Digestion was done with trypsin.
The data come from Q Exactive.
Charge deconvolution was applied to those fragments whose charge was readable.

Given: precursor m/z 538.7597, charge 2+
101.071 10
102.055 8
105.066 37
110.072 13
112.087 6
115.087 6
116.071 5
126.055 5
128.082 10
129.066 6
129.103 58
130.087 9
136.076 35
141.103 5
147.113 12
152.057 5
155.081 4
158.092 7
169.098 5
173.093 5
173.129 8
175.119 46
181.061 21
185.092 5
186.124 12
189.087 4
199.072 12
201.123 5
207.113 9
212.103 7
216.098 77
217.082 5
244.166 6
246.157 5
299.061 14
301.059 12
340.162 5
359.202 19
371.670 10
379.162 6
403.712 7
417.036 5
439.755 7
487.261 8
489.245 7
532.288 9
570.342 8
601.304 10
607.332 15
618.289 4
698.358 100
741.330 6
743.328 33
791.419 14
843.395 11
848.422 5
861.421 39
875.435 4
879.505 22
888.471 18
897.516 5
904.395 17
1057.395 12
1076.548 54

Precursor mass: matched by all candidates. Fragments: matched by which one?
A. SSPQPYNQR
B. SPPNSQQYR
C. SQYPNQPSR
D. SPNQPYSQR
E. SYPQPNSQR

C
Series b and y, matched ions: 1 for A, 2 for B, 8 for C, 2 for D and 2 for E.

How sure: very strong, 99%
Fragment annotation: 101.071 [immonium Q], 112.087 [immonium R-NH3], 136.076 [immonium Y], 158.092 [y1-NH3], 175.119 [y1], 199.072 [b2-NH3], 216.098 [b2], 340.162 [int. PNQ], 359.202 [y3], 379.162 [b3], 487.261 [y4], 601.304 [y5], 698.358 [y6], 861.421 [y7]